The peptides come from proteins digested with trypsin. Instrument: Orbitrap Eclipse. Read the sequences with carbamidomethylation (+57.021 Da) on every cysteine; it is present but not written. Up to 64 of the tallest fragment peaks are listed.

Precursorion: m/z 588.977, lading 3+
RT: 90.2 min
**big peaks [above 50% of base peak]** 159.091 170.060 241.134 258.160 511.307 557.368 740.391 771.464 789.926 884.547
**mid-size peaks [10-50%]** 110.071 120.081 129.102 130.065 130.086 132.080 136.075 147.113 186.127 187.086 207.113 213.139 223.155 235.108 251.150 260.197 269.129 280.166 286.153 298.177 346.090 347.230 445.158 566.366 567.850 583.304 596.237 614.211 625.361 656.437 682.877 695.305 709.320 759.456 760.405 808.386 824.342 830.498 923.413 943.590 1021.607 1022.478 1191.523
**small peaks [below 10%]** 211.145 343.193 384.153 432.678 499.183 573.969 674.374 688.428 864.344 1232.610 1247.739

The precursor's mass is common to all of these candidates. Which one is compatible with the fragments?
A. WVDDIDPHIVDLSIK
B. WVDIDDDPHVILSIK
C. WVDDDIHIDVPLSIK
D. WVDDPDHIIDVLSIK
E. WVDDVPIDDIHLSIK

C = WVDDDIHIDVPLSIK.

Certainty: near certain, 99%
Matched peaks:
* 110.071 = Imm-H
* 129.102 = y1-H2O
* 130.086 = y1-NH3
* 147.113 = y1
* 159.091 = Imm-W
* 211.145 = int. PL
* 223.155 = int. IH-CO
* 251.150 = int. IH
* 258.160 = a2
* 260.197 = y2
* 280.166 = int. PLS-H2O
* 286.153 = b2
* 298.177 = int. PLS
* 346.090 = int. DDD
* 347.230 = y3
* 445.158 = int. VDDD
* 511.307 = y9^2
* 557.368 = y5
* 567.850 = y10^2
* 583.304 = precursor-NH3^3
* 625.361 = y11^2
* 656.437 = y6
* 682.877 = y12^2
* 740.391 = y13^2
* 771.464 = y7
* 789.926 = y14^2
* 884.547 = y8
* 1021.607 = y9